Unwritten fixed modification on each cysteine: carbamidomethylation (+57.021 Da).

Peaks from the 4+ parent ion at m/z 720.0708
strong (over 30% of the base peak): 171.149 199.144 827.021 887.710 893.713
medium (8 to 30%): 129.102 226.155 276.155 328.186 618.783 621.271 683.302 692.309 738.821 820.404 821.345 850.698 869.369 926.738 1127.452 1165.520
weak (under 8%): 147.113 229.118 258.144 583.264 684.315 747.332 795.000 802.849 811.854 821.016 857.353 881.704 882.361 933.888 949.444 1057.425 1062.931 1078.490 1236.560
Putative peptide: VVQ[Deamidated]APKEEEEDEQEASEEKASEEEK, secure
Calculated mass: 2876.2571 Da
Share of listed intensity explained: 84%
Source protein: Protein Z-dependent protease inhibitor (SERPINA10, Q9UK55)
Location: 41-65
Taxon: Homo sapiens
Observed mass: 2876.254 Da
Explained peaks:
ion	m/z
y1-H2O	129.102
y1	147.113
a2	171.149
b2	199.144
internal PK	226.155
internal VQ[Deamidated]	229.118
y2-H2O	258.144
y2	276.155
b3	328.186
y10(2+)	583.264
y11(2+)	618.783
y5	621.271
y12(2+)	683.302
y6	692.309
y13-NH3(2+)	738.821
y13(2+)	747.332
y14-H2O(2+)	802.849
y14(2+)	811.854
y7	820.404
y21(3+)	827.021
y22(3+)	850.698
y15(2+)	869.369
y23(3+)	893.713
y24(3+)	926.738
y16(2+)	933.888
y8	949.444
y18(2+)	1062.931
y9	1078.490
y19(2+)	1127.452
y10	1165.520
y11	1236.560

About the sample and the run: Sampled organism(s): Homo sapiens. The peptides result from digestion with trypsin. Fragmentation = HCD.